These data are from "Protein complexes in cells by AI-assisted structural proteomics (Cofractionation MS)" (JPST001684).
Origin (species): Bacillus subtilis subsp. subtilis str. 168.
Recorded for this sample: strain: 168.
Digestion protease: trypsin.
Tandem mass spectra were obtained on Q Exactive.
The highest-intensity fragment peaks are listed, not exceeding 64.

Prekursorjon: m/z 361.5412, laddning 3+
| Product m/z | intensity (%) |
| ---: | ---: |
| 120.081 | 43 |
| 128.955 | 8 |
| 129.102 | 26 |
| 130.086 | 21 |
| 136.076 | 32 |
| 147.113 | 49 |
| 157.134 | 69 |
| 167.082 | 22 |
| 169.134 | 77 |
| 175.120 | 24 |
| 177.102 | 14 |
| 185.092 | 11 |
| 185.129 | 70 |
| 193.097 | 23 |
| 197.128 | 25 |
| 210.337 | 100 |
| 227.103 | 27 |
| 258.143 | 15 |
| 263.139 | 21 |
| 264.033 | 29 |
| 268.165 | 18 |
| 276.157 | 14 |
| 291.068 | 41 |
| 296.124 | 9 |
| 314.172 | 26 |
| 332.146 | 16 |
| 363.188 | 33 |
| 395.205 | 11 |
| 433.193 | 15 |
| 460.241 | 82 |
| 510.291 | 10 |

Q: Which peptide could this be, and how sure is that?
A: ALEPVIPSEK [very strong]

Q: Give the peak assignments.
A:
- y1-H2O, 129.102
- y1-NH3, 130.086
- y1, 147.113
- a2, 157.134
- b2, 185.129
- y2-H2O, 258.143
- y2, 276.157
- b3, 314.172
- y3, 363.188
- y4, 460.241
- b5, 510.291

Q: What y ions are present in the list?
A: y1, y2, y3 and y4.